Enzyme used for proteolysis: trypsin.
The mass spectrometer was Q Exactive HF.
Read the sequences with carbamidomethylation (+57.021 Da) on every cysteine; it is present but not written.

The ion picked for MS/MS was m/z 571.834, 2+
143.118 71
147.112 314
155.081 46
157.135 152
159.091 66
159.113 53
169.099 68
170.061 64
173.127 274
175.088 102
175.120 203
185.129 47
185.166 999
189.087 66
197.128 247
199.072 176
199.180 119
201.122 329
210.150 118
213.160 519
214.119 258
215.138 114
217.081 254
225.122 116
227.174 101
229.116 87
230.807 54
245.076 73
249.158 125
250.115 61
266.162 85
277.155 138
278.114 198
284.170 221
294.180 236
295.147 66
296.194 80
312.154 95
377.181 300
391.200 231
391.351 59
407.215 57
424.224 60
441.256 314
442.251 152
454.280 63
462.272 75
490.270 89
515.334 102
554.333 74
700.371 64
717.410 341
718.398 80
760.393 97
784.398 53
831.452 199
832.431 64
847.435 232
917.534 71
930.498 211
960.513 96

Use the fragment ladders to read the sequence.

Taking the precursor at m/z 571.834 with its charge of 2+, we get a neutral mass of 1141.653 Da.

y ladder, starting at 19.018 for water plus a proton, read from the C-terminus:
y1 147.112: +128.094 = K
y2 294.180: +147.068 = F
y3 441.256: +147.076 = F
y4 554.333: +113.077 = L/I
y5 717.410: +163.077 = Y
y6 831.452: +114.042 = N
Difference between MH+ and the last y ion: 311.21 = a gap, left open

These steps get as far as <gap 311.21>NYLFFK, leaving the gaps open. Leu and Ile weigh the same, so both are written L.

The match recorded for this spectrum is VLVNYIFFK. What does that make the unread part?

311.21: VLV, 311.221 by calculation
Whole peptide: calculated 1141.654 Da, measured 1141.653.

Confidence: confident, 99%
Explained peaks: {"147.112": "y1+", "294.180": "y2+", "441.256": "y3+", "554.333": "y4+", "717.410": "y5+", "831.452": "y6+", "930.498": "y7+", "213.160": "b2+", "277.155": "y2-NH3+", "424.224": "y3-NH3+", "700.371": "y5-NH3+", "185.166": "a2+", "377.181": "int(VNY)", "391.200": "int(NYI)", "490.270": "int(LVNY)"}